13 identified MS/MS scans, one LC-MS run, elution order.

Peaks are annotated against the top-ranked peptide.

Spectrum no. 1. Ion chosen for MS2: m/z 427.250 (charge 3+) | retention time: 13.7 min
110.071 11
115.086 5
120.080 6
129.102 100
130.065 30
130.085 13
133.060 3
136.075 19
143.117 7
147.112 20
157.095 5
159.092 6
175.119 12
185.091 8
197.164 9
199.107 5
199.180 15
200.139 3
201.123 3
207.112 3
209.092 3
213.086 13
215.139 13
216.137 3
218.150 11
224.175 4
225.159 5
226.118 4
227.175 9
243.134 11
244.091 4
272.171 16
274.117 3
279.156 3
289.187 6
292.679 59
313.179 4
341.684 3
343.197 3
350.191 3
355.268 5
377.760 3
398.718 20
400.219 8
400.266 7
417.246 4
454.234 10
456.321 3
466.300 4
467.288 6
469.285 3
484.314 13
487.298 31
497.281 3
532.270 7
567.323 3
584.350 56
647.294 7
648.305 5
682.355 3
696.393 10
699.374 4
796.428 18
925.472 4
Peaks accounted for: 175.119 = y1, 272.171 = y2, 400.266 = y3, 487.298 = y4, 584.350 = y5, 292.679 = y5^2+, 699.374 = y6, 350.191 = y6^2+, 796.428 = y7, 398.718 = y7^2+, 925.472 = y8, 355.268 = b3, 484.314 = b4, 696.393 = b6, 469.285 = y4-H2O, 567.323 = y5-NH3, 682.355 = y6-NH3, 454.234 = y8-H2O^2+, 224.175 = b2-H2O, 225.159 = b2-NH3, 466.300 = b4-H2O, 467.288 = b4-NH3, 157.095 = PS-CO internal, 185.091 = PS internal, 199.180 = LI-CO internal, 213.086 = PD internal, 215.139 = IE-CO internal, 227.175 = LI internal, 243.134 = IE internal
Peptide call: KLIEPDPSKPR
How sure: firm
Not ruled out: nothing close
Modifications: none; Calculated monoisotopic mass: 1278.7296 Da; Matched intensity: 53%; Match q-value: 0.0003

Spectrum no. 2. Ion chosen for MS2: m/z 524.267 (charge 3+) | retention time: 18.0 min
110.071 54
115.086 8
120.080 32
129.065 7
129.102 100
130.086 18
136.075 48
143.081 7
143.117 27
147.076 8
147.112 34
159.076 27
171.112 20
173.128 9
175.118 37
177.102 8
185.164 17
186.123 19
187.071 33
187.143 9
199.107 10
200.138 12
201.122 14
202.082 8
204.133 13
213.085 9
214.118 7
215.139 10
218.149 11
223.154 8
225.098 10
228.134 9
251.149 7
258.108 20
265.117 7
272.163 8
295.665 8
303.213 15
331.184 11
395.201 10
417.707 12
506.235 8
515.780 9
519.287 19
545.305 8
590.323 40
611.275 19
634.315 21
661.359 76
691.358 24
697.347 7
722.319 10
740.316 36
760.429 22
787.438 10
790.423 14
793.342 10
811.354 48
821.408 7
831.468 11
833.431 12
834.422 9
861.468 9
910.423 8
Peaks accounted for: 175.118 = y1, 303.213 = y2, 519.287 = y4, 590.323 = y5, 295.665 = y5^2+, 661.359 = y6, 331.184 = y6^2+, 760.429 = y7, 831.468 = y8, 225.098 = b2, 395.201 = b4, 611.275 = b6, 740.316 = b7, 811.354 = b8, 910.423 = b9, 793.342 = b8-H2O, 110.071 = immonium H
Peptide call: HSGLSEEAVAASEKR
How sure: firm
Not ruled out: nothing close
Modifications: none; Calculated monoisotopic mass: 1569.7747 Da; Matched intensity: 37%; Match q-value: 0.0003

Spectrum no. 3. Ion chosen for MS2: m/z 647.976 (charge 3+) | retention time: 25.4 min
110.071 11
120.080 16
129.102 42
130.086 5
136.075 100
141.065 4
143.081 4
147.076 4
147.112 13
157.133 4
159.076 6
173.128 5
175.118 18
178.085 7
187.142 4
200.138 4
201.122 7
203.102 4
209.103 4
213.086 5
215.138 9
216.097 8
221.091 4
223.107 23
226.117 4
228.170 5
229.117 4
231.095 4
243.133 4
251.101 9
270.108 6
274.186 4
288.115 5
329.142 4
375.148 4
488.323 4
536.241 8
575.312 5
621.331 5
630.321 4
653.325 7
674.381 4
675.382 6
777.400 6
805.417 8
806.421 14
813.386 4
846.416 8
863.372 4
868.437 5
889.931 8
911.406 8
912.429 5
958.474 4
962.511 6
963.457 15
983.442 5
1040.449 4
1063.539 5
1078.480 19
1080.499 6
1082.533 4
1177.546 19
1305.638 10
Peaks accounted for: 175.118 = y1, 274.186 = y2, 488.323 = y4, 777.400 = y6, 963.457 = y8, 1078.480 = y9, 1177.546 = y10, 1305.638 = y11, 653.325 = y11^2+, 846.416 = y15^2+, 889.931 = y16^2+, 251.101 = b2, 223.107 = a2, 141.065 = GT-H2O internal, 159.076 = GT internal, 187.142 = TI-CO internal, 201.122 = EV-CO internal, 203.102 = TE-CO internal, 213.086 = TE-H2O internal, 215.138 = TI internal, 228.170 = VK internal, 229.117 = EV internal, 231.095 = TE internal, 375.148 = SGTE internal, 136.075 = immonium Y
Peptide call: YSGTEVKVDGEEC[Carbamidomethyl]TIVR
How sure: firm
Not ruled out: nothing close
Modifications: carbamidomethylation on C13; Calculated monoisotopic mass: 1940.9150 Da; Matched intensity: 53%; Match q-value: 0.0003

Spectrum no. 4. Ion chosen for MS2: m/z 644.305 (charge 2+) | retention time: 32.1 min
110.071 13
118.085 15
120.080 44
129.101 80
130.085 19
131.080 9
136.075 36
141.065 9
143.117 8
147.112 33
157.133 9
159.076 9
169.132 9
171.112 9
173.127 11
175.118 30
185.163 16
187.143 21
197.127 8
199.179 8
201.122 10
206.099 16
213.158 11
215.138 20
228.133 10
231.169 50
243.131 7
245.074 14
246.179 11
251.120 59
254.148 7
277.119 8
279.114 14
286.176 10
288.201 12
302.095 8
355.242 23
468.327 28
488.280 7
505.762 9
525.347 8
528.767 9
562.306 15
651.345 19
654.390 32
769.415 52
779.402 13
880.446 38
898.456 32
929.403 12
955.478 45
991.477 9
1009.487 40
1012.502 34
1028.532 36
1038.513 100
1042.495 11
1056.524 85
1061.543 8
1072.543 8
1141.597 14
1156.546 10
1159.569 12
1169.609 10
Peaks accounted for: 175.118 = y1, 288.201 = y2, 488.280 = y4, 651.345 = y5, 779.402 = y6, 880.446 = y7, 1009.487 = y8, 1156.546 = y9, 279.114 = b2, 991.477 = y8-H2O, 251.120 = a2, 120.080 = immonium F, 136.075 = immonium Y
Peptide call: MFETQYEALR
How sure: firm
Not ruled out: nothing close
Modifications: none; Calculated monoisotopic mass: 1286.5965 Da; Matched intensity: 24%; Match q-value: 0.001

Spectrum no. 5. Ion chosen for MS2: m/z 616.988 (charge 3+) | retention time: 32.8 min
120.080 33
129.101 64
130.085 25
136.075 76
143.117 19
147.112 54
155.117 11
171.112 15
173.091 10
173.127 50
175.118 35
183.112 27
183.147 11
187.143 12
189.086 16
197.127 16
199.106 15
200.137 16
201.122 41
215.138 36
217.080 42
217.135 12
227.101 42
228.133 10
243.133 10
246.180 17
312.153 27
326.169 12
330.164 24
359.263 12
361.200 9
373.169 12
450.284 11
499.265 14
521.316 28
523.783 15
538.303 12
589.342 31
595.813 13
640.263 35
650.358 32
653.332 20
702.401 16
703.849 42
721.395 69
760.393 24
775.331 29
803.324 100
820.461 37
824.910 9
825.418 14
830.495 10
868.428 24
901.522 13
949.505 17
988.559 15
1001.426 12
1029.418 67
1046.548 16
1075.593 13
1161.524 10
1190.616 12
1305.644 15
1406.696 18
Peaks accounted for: 147.112 = y1, 246.180 = y2, 359.263 = y3, 702.401 = y6, 830.495 = y7, 901.522 = y8, 988.559 = y9, 1075.593 = y10, 538.303 = y10^2+, 1190.616 = y11, 595.813 = y11^2+, 1305.644 = y12, 653.332 = y12^2+, 1406.696 = y13, 703.849 = y13^2+, 760.393 = y14^2+, 824.910 = y15^2+, 868.428 = y16^2+, 201.122 = b2, 330.164 = b3, 129.101 = y1-H2O, 130.085 = y1-NH3, 183.112 = b2-H2O, 312.153 = b3-H2O, 1001.426 = b10-H2O, 173.127 = a2, 825.418 = y15^2+ M+1
Peptide call: LSELTDDSSAKVEDLVK
How sure: firm
Not ruled out: nothing close
Modifications: none; Calculated monoisotopic mass: 1847.9364 Da; Matched intensity: 39%; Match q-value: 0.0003

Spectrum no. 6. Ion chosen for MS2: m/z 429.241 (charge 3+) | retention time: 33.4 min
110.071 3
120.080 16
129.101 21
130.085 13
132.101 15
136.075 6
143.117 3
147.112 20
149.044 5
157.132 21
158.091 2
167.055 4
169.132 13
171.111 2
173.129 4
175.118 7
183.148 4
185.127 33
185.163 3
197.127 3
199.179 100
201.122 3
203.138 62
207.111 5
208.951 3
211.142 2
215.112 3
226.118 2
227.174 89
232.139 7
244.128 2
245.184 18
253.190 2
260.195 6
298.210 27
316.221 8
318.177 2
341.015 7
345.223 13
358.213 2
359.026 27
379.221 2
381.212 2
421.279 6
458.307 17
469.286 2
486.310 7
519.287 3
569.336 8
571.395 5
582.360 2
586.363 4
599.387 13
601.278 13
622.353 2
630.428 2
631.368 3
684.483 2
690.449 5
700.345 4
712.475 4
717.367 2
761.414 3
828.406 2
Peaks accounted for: 175.118 = y1, 232.139 = y2, 345.223 = y3, 458.307 = y4, 586.363 = y5, 244.128 = b2, 601.278 = b5, 700.345 = b6, 828.406 = b7, 158.091 = y1-NH3, 215.112 = y2-NH3, 569.336 = y5-NH3, 226.118 = b2-H2O
Peptide call: KDELDVQLLGR
How sure: good
Not ruled out: nothing close
Modifications: none; Calculated monoisotopic mass: 1284.7038 Da; Matched intensity: 12%; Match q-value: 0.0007

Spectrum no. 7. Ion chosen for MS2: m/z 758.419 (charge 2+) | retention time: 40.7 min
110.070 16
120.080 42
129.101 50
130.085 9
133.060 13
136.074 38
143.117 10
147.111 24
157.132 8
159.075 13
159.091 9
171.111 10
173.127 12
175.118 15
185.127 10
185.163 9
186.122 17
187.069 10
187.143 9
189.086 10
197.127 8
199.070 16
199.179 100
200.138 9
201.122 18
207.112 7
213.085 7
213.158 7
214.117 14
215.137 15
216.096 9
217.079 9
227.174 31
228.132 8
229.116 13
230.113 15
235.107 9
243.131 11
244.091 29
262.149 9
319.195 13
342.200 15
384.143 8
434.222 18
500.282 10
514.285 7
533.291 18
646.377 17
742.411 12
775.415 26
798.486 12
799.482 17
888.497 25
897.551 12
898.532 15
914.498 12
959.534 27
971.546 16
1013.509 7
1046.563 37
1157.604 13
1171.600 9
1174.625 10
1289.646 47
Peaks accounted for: 147.111 = y1, 319.195 = y3, 434.222 = y4, 533.291 = y5, 646.377 = y6, 775.415 = y7, 888.497 = y8, 959.534 = y9, 1046.563 = y10, 1174.625 = y11, 1289.646 = y12, 227.174 = b2, 342.200 = b3, 129.101 = y1-H2O, 130.085 = y1-NH3, 200.138 = y2-H2O, 201.122 = y2-NH3, 1157.604 = y11-NH3, 199.179 = a2, 157.132 = AL-CO internal, 159.075 = SA internal, 185.127 = AL internal, 185.163 = IV-CO internal, 189.086 = DT-CO internal, 199.070 = DT-H2O internal, 213.158 = IV internal, 215.137 = LE-CO internal, 216.096 = QS internal, 217.079 = DT internal, 229.116 = ID internal, 243.131 = LE internal, 244.091 = DQ internal
Peptide call: LIDQSALEIVDTAK
How sure: firm
Not ruled out: nothing close
Modifications: none; Calculated monoisotopic mass: 1514.8192 Da; Matched intensity: 61%; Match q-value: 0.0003

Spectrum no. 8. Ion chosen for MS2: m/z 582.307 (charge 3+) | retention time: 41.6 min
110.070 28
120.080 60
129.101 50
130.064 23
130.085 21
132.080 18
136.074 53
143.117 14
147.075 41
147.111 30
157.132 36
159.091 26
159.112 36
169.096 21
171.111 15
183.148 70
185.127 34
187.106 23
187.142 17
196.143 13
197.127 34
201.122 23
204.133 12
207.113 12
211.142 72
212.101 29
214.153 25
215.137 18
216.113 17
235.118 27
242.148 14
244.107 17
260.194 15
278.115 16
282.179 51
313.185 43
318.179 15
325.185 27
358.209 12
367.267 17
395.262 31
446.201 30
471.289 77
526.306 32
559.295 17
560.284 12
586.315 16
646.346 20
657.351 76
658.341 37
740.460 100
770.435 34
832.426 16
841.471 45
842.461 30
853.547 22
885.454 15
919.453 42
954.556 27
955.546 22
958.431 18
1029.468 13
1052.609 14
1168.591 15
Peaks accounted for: 147.111 = y1, 260.194 = y2, 471.289 = y4, 586.315 = y5, 770.435 = y7, 885.454 = y8, 1168.591 = y10, 242.148 = b2, 129.101 = y1-H2O, 130.085 = y1-NH3, 325.185 = b3-H2O, 559.295 = b5-H2O, 958.431 = b8-NH3, 1029.468 = b9-NH3, 214.153 = a2, 110.070 = immonium H, 159.091 = immonium W
Peptide call: QLTPHPWDALDPNLK
How sure: firm
Not ruled out: nothing close
Modifications: none; Calculated monoisotopic mass: 1743.8944 Da; Matched intensity: 23%; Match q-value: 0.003

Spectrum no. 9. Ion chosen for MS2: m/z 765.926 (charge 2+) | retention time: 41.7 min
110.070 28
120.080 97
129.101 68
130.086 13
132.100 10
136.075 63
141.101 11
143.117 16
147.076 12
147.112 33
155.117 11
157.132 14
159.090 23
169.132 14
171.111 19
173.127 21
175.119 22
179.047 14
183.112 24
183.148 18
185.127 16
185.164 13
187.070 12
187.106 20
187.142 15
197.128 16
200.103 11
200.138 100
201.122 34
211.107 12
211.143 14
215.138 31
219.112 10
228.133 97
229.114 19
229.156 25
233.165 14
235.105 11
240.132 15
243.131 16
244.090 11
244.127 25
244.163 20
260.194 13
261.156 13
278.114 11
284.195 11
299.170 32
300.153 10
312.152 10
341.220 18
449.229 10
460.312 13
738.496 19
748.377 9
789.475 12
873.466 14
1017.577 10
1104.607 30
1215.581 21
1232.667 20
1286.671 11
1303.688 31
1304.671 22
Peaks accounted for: 147.112 = y1, 260.194 = y2, 460.312 = y4, 1017.577 = y9, 1104.607 = y10, 1232.667 = y11, 228.133 = b2, 299.170 = b3, 129.101 = y1-H2O, 130.086 = y1-NH3, 1286.671 = y12-NH3, 211.107 = b2-NH3, 200.138 = a2
Peptide call: NLAQSDIESITVLK
How sure: firm
Not ruled out: nothing close
Modifications: none; Calculated monoisotopic mass: 1529.8301 Da; Matched intensity: 32%; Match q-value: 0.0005

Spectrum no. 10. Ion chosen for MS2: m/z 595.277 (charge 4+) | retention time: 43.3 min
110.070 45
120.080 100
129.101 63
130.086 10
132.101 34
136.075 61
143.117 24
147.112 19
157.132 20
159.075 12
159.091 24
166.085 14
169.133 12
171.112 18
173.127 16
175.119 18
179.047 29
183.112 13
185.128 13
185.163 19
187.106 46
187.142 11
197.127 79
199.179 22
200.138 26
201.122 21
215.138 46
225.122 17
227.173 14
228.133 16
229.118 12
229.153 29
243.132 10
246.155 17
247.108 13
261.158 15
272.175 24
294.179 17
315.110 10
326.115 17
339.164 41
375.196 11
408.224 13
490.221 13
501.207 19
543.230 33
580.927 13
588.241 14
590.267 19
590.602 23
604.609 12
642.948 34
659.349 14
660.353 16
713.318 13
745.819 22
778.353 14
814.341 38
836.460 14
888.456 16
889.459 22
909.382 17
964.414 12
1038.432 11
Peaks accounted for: 175.119 = y1, 246.155 = y2, 375.196 = y3, 490.221 = y4, 778.353 = y6, 909.382 = y7, 1038.432 = y8, 588.241 = y9^2+, 745.819 = y12^2+, 814.341 = y13^2+, 543.230 = y13^3+, 580.927 = y14^3+, 604.609 = y15^3+, 642.948 = y16^3+, 225.122 = b2, 339.164 = b3, 888.456 = b8, 197.127 = a2, 110.070 = immonium H
Peptide call: [Gln->pyro-Glu]-QLNLDAIHDTVHEMC[Carbamidomethyl]KDEAR
How sure: firm
Not ruled out: nothing close
Modifications: cyclisation to pyroglutamate on the N-terminus and carbamidomethylation on C15; Calculated monoisotopic mass: 2377.0791 Da; Matched intensity: 31%; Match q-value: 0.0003

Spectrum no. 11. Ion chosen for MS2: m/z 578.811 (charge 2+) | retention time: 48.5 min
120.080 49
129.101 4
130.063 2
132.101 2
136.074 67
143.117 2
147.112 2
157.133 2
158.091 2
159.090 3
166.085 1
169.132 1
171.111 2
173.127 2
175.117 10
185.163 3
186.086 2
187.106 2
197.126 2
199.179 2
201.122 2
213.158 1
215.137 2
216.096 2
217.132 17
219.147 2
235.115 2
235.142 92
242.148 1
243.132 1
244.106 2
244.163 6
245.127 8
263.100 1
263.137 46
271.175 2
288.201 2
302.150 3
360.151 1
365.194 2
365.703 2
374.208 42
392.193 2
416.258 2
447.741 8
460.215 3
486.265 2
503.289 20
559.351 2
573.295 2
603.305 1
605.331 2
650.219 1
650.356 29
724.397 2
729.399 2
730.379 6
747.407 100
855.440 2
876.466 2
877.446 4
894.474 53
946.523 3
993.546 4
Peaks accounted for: 175.117 = y1, 288.201 = y2, 416.258 = y3, 503.289 = y4, 650.356 = y5, 747.407 = y6, 374.208 = y6^2+, 894.474 = y7, 447.741 = y7^2+, 993.546 = y8, 263.137 = b2, 158.091 = y1-NH3, 271.175 = y2-NH3, 486.265 = y4-NH3, 729.399 = y6-H2O, 730.379 = y6-NH3, 876.466 = y7-H2O, 877.446 = y7-NH3, 245.127 = b2-H2O, 392.193 = b3-H2O, 235.142 = a2, 216.096 = SQ internal, 242.148 = QL internal, 460.215 = PFSQ internal, 573.295 = PFSQL internal, 120.080 = immonium F, 136.074 = immonium Y
Peptide call: YVFPFSQLR
How sure: firm
Not ruled out: nothing close
Modifications: none; Calculated monoisotopic mass: 1155.6077 Da; Matched intensity: 86%; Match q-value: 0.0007

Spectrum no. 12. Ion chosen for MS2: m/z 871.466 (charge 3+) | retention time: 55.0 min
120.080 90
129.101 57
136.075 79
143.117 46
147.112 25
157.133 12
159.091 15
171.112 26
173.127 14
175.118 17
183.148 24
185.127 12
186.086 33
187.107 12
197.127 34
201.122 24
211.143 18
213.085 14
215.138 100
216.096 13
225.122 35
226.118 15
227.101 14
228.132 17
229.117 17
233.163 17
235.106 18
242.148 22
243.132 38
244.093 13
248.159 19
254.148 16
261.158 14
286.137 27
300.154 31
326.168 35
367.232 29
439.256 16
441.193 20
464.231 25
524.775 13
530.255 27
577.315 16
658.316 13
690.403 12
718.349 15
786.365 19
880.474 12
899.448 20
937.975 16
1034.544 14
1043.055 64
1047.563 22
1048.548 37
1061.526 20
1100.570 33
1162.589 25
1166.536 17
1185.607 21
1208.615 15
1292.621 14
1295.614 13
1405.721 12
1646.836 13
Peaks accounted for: 147.112 = y1, 248.159 = y2, 464.231 = y4, 577.315 = y5, 690.403 = y6, 1047.563 = y10, 1162.589 = y11, 1405.721 = y13, 1646.836 = y15, 880.474 = y16^2+, 937.975 = y17^2+, 1043.055 = y19^2+, 1100.570 = y20^2+, 1185.607 = y22^2+, 243.132 = b2, 300.154 = b3, 129.101 = y1-H2O, 1034.544 = y19-NH3^2+, 225.122 = b2-H2O, 215.138 = a2, 286.137 = GID internal, 326.168 = IDP internal, 439.256 = IDPL internal, 441.193 = DPLD internal
Peptide call: ELGIDPLDILQDKDGSNVLLSETK
How sure: firm
Not ruled out: nothing close
Modifications: none; Calculated monoisotopic mass: 2611.3592 Da; Matched intensity: 43%; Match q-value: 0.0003

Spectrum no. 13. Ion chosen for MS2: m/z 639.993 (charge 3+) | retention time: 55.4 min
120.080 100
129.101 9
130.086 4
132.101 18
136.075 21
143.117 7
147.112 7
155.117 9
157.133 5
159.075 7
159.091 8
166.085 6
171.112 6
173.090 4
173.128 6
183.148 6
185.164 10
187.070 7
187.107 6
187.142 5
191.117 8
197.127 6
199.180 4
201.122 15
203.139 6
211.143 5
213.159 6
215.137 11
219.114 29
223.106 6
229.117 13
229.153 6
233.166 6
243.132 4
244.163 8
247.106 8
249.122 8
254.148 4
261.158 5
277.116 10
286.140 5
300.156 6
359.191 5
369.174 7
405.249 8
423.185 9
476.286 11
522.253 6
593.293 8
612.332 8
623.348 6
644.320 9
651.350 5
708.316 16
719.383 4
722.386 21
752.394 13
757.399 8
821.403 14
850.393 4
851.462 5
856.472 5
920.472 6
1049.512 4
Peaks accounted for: 147.112 = y1, 423.185 = y3, 522.253 = y4, 593.293 = y5, 708.316 = y6, 821.403 = y7, 920.472 = y8, 1049.512 = y9, 651.350 = b6, 722.386 = b7, 129.101 = y1-H2O, 130.086 = y1-NH3, 359.191 = y3-CH4SO, 644.320 = y6-CH4SO, 757.399 = y7-CH4SO, 856.472 = y8-CH4SO, 219.114 = a2, 286.140 = DAV internal, 300.156 = LDA internal, 405.249 = PPPL internal, 476.286 = PPPLA internal, 623.348 = PPPLAF internal, 120.080 = immonium F
Peptide call: M[Oxidation]VPPPLAFEVLDAVM[Oxidation]EK
How sure: firm
Not ruled out: nothing close
Modifications: oxidation on M1 and oxidation on M15; Calculated monoisotopic mass: 1916.9628 Da; Matched intensity: 49%; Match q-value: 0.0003

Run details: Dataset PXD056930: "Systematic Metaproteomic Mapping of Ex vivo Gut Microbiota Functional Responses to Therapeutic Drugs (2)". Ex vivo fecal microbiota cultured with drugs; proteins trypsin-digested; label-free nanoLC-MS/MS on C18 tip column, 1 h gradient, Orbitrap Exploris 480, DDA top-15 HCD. Conditions of this sample: organism: human gut metagenome; material: feces (ex vivo cultured gut microbiota). Peptides were generated by digestion with trypsin. Instrument: Orbitrap Exploris 480, HCD.